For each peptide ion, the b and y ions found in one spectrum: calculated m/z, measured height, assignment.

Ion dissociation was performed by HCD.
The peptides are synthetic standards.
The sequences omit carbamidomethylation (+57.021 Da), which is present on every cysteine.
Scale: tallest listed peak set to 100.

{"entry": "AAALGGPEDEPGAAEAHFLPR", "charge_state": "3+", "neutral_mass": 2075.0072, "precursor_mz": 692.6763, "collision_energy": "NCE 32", "data": {"143.081": [39, "b2+"], "175.119": [8, "y1+"], "214.119": [100, "b3+"], "272.172": [25, "y2+"], "327.203": [7, "b4+"], "335.195": [3, "y5++"], "370.714": [3, "y6++"], "384.224": [5, "b5+"], "385.256": [16, "y3+"], "441.246": [4, "b6+"], "470.754": [3, "y8++"], "506.272": [2, "y9++"], "532.324": [16, "y4+"], "534.783": [5, "y10++"], "583.309": [71, "y11++"], "647.831": [8, "y12++"], "669.383": [16, "y5+"], "705.344": [11, "y13++"], "740.420": [15, "y6+"], "769.865": [6, "y14++"], "818.392": [28, "y15++"], "846.902": [14, "y16++"], "869.463": [10, "y7+"], "875.413": [31, "y17++"], "931.955": [2, "y18++"], "940.500": [15, "y8+"], "1011.537": [5, "y9+"], "1068.558": [9, "y10+"], "1165.611": [73, "y11+"], "1294.654": [7, "y12+"], "1409.681": [6, "y13+"], "1538.723": [2, "y14+"]}}

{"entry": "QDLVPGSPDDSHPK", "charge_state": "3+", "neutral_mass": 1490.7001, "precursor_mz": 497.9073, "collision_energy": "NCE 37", "data": {"147.113": [16, "y1+"], "191.116": [1, "y3++"], "244.093": [28, "b2+"], "244.166": [100, "y2+"], "357.177": [56, "b3+"], "381.224": [6, "y3+"], "398.185": [38, "y7++"], "441.701": [2, "y8++"], "456.245": [20, "b4+"], "468.257": [18, "y4+"], "470.212": [2, "y9++"], "518.738": [6, "y10++"], "553.298": [1, "b5+"], "583.283": [18, "y5+"], "682.328": [1, "y13++"], "697.352": [1, "b7+"], "698.310": [36, "y6+"], "795.363": [32, "y7+"], "882.395": [4, "y8+"], "909.431": [1, "b9+"], "939.417": [10, "y9+"], "1036.469": [2, "y10+"]}}

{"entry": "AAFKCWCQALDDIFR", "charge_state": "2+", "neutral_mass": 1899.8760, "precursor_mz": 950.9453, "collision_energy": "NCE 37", "data": {"143.081": [4, "b2+"], "175.119": [40, "y1+"], "322.187": [19, "y2+"], "418.245": [5, "b4+"], "435.271": [100, "y3+"], "550.298": [80, "y4+"], "578.276": [33, "b5+"], "665.325": [25, "y5+"], "778.409": [22, "y6+"], "806.374": [6, "y12++"], "849.446": [46, "y7+"], "977.505": [32, "y8+"], "1137.536": [79, "y9+"], "1323.615": [89, "y10+"], "1466.619": [6, "b12+"], "1483.646": [100, "y11+"]}}

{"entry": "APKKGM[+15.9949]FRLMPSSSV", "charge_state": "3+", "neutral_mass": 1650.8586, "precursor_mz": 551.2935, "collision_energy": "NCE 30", "data": {"118.086": [77, "y1+"], "169.097": [12, "b2+"], "205.118": [100, "y2+"], "292.150": [6, "y3+"], "297.192": [12, "b3+"], "425.287": [4, "b4+"], "466.760": [4, "b8++"], "476.235": [13, "y5+"], "512.268": [4, "y9++"], "523.302": [3, "b9++"], "588.823": [67, "b10++"], "637.349": [8, "b11++"], "680.865": [66, "b12++"], "724.381": [99, "b13++"], "767.897": [95, "b14++"], "1176.638": [4, "b10+"]}}

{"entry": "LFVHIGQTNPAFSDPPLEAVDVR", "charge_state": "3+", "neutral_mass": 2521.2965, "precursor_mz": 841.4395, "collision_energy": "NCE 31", "data": {"175.119": [6, "y1+"], "195.111": [1, "y3++"], "261.160": [5, "b2+"], "274.187": [66, "y2+"], "280.164": [1, "y5++"], "360.228": [1, "b3+"], "389.214": [4, "y3+"], "398.229": [1, "b7++"], "448.753": [1, "b8++"], "449.753": [10, "y8++"], "497.287": [15, "b4+"], "498.280": [91, "y9++"], "505.775": [17, "b9++"], "554.301": [11, "b10++"], "555.793": [1, "y10++"], "559.320": [10, "y5+"], "589.819": [8, "b11++"], "610.371": [12, "b5+"], "663.354": [3, "b12++"], "667.393": [3, "b6+"], "688.362": [8, "y6+"], "756.888": [2, "y14++"], "764.383": [1, "b14++"], "795.451": [6, "b7+"], "801.446": [6, "y7+"], "861.436": [1, "b16++"], "896.499": [6, "b8+"], "898.499": [28, "y8+"], "995.552": [100, "y9+"], "1010.542": [40, "b9+"], "1107.595": [1, "b10+"], "1110.579": [8, "y10+"], "1178.632": [12, "b11+"], "1197.611": [13, "y11+"], "1325.700": [3, "b12+"], "1344.679": [12, "y12+"], "1412.732": [2, "b13+"], "1415.717": [1, "y13+"], "1512.769": [1, "y14+"], "1527.759": [14, "b14+"]}}

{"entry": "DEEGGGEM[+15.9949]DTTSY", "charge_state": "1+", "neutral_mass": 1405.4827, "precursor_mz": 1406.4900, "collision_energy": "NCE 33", "data": {"245.077": [24, "b2+"], "269.113": [11, "y2+"], "545.184": [43, "b6+"], "674.226": [100, "b7+"], "733.271": [20, "y6+"], "821.262": [34, "b8+"], "936.289": [15, "b9+"]}}

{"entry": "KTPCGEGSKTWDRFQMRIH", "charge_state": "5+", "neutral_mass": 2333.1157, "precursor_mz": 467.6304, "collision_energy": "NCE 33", "data": {"156.077": [100, "y1+"], "230.150": [3, "b2+"], "269.161": [4, "y2+"], "327.203": [1, "b3+"], "329.848": [1, "y7+++"], "416.218": [2, "y6++"], "425.262": [2, "y3+"], "463.900": [1, "y10+++"], "487.233": [1, "b4+"], "494.269": [4, "y7++"], "501.905": [1, "b13+++"], "506.598": [2, "y11+++"], "551.782": [3, "y8++"], "554.616": [7, "y13+++"], "556.302": [2, "y4+"], "616.637": [4, "y15+++"], "644.822": [10, "y9++"], "669.981": [5, "y16+++"], "684.361": [2, "y5+"], "695.346": [15, "y10++"], "702.332": [2, "y17+++"], "759.393": [2, "y11++"], "831.420": [3, "y13++"], "831.429": [3, "y6+"]}}

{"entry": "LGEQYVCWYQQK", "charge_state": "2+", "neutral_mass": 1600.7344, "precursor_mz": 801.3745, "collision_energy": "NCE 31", "data": {"147.113": [12, "y1+"], "171.113": [20, "b2+"], "275.171": [16, "y2+"], "300.155": [20, "b3+"], "403.230": [20, "y3+"], "428.214": [17, "b4+"], "456.705": [2, "y6++"], "566.293": [41, "y4+"], "591.277": [11, "b5+"], "690.346": [6, "b6+"], "752.373": [34, "y5+"], "850.376": [2, "b7+"], "912.403": [100, "y6+"], "1011.472": [71, "y7+"], "1174.535": [47, "y8+"], "1302.594": [8, "y9+"]}}